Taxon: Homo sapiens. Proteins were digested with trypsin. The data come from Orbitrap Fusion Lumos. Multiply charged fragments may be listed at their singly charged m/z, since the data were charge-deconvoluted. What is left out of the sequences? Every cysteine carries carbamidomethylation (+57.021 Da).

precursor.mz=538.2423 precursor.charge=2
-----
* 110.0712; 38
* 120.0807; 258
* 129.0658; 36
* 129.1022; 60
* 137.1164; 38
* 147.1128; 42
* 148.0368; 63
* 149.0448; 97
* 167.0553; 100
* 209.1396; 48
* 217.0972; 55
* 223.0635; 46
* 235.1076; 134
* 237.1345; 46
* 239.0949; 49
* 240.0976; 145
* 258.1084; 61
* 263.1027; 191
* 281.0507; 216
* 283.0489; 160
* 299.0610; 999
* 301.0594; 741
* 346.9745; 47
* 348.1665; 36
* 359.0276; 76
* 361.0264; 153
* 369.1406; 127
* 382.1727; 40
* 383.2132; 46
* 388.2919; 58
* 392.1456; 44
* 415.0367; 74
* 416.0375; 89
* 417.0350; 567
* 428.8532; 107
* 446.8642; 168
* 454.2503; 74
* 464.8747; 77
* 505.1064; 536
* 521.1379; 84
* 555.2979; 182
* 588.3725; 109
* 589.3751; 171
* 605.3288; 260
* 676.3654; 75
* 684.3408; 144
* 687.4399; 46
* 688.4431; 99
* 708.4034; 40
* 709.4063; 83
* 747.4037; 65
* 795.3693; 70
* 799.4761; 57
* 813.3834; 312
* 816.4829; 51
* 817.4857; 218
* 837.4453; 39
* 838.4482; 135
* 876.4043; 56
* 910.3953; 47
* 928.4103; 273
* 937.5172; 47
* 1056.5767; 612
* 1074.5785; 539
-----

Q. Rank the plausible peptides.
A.
#1 FDEETANNK[Label:13C(6)15N(2)] 0.99

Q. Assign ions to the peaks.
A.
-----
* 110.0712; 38 unknown
* 120.0807; 258 immonium F
* 129.0658; 36 unknown
* 129.1022; 60 unknown
* 137.1164; 38 y1-H2O
* 147.1128; 42 unknown
* 148.0368; 63 unknown
* 149.0448; 97 unknown
* 167.0553; 100 unknown
* 209.1396; 48 unknown
* 217.0972; 55 unknown
* 223.0635; 46 unknown
* 235.1076; 134 a2
* 237.1345; 46 unknown
* 239.0949; 49 unknown
* 240.0976; 145 unknown
* 258.1084; 61 unknown
* 263.1027; 191 b2
* 281.0507; 216 unknown
* 283.0489; 160 unknown
* 299.0610; 999 unknown
* 301.0594; 741 unknown
* 346.9745; 47 unknown
* 348.1665; 36 unknown
* 359.0276; 76 unknown
* 361.0264; 153 unknown
* 369.1406; 127 unknown
* 382.1727; 40 unknown
* 383.2132; 46 y3
* 388.2919; 58 unknown
* 392.1456; 44 b3
* 415.0367; 74 unknown
* 416.0375; 89 unknown
* 417.0350; 567 unknown
* 428.8532; 107 unknown
* 446.8642; 168 unknown
* 454.2503; 74 y4
* 464.8747; 77 unknown
* 505.1064; 536 unknown
* 521.1379; 84 unknown
* 555.2979; 182 y5
* 588.3725; 109 unknown
* 589.3751; 171 unknown
* 605.3288; 260 unknown
* 676.3654; 75 unknown
* 684.3408; 144 y6
* 687.4399; 46 unknown
* 688.4431; 99 unknown
* 708.4034; 40 unknown
* 709.4063; 83 unknown
* 747.4037; 65 unknown
* 795.3693; 70 y7-H2O
* 799.4761; 57 unknown
* 813.3834; 312 y7
* 816.4829; 51 unknown
* 817.4857; 218 unknown
* 837.4453; 39 unknown
* 838.4482; 135 unknown
* 876.4043; 56 unknown
* 910.3953; 47 y8-H2O
* 928.4103; 273 y8
* 937.5172; 47 unknown
* 1056.5767; 612 unknown
* 1074.5785; 539 unknown
-----